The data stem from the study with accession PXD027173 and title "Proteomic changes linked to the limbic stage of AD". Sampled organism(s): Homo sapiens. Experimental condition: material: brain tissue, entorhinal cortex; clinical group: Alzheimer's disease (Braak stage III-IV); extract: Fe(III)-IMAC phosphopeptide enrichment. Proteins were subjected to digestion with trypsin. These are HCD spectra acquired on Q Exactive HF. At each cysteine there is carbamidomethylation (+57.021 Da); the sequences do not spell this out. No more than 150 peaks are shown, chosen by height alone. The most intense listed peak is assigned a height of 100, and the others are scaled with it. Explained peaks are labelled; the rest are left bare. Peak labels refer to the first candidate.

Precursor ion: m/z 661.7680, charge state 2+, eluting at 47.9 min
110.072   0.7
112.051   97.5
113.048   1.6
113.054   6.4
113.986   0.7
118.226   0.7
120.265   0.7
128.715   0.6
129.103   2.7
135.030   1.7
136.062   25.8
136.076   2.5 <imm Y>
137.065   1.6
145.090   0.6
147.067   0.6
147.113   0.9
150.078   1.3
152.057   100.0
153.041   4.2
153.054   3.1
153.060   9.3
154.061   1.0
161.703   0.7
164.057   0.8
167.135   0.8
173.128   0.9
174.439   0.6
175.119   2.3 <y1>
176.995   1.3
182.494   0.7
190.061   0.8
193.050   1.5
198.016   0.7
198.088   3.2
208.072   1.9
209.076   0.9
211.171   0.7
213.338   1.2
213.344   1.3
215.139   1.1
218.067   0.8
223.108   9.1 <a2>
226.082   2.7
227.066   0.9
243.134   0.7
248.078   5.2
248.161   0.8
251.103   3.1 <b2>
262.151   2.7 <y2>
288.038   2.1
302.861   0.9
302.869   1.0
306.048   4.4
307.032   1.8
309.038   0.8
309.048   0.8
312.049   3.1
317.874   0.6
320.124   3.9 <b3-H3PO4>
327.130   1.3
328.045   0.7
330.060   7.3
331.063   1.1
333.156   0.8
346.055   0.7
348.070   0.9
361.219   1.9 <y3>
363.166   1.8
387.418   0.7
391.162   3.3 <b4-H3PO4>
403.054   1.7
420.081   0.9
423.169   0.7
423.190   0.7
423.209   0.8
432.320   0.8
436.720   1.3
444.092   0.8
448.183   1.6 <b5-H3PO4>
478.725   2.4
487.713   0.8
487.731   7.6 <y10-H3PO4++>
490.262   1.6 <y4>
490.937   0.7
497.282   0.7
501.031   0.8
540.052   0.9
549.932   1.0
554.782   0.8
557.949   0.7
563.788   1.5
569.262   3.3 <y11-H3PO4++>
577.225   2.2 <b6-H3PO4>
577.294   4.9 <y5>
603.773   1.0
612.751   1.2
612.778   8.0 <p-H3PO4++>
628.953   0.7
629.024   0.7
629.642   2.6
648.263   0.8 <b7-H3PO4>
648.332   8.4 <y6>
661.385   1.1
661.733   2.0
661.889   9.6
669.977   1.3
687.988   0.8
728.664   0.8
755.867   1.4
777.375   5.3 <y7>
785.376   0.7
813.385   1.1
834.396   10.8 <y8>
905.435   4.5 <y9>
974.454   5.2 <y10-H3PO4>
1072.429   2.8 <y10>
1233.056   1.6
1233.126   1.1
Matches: {"SYS[+79.9663]AGEASEVSR": "high, 99%"}
Modified residues: phosphorylation on S3
Monoisotopic mass: 1321.5187 Da
Mass error: +2.0 ppm
Intensity explained: 21%
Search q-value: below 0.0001
Source protein: E3 ubiquitin-protein ligase HECW1 (HECW1, Q76N89)
Measured neutral mass: 1321.521 Da